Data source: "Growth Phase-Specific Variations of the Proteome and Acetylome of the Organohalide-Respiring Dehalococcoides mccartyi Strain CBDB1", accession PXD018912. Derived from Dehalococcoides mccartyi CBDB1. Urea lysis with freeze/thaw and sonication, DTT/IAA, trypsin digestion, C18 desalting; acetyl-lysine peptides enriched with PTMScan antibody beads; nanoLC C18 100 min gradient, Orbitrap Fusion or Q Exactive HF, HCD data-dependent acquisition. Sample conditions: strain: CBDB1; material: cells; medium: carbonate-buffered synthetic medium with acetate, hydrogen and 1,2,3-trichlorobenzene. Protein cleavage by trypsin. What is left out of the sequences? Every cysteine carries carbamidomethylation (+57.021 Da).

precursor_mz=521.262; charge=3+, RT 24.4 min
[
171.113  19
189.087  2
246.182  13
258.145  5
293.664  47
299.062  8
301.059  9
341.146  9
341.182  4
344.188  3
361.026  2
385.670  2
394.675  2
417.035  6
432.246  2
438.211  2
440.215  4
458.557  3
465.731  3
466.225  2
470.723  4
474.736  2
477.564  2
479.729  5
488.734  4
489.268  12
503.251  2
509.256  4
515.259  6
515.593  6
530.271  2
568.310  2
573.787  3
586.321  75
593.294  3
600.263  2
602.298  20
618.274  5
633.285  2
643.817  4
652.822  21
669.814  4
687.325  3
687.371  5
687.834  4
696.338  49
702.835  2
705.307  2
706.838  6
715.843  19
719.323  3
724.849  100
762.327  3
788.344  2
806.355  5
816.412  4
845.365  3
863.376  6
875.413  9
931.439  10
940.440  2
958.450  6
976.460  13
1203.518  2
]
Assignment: LGSTGSKDETPGGEVK
Match probability: 99%
Mods: none
Formula: C64H108N18O27
Theoretical neutral mass: 1560.7631 Da
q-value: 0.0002
Source protein: Uncharacterized protein (cbdbA1331, A0A916NZW8)
Location: 117-132
Protein's organism: Dehalococcoides mccartyi
Precursor neutral mass: 1560.764 Da
Identified fragments:
246.18 y2
432.25 y4
489.27 y5
586.32 y6
293.66 y6 2+
687.37 y7
344.19 y7 2+
816.41 y8
931.44 y9
466.23 y9 2+
530.27 y10 2+
573.79 y11 2+
602.30 y12 2+
652.82 y13 2+
696.34 y14 2+
724.85 y15 2+
171.11 b2
258.15 b3
503.25 b6
875.41 b9
438.21 b9 2+
976.46 b10
488.73 b10 2+
568.31 y6-H2O
593.29 y12-H2O 2+
643.82 y13-H2O 2+
715.84 y15-H2O 2+
341.18 b4-H2O
958.45 b10-H2O
479.73 b10-H2O 2+
515.26 prec-H2O 3+
189.09 ST internal
341.15 PGGE internal
440.22 PGGEV internal
515.59 prec-H2O 3+ isotope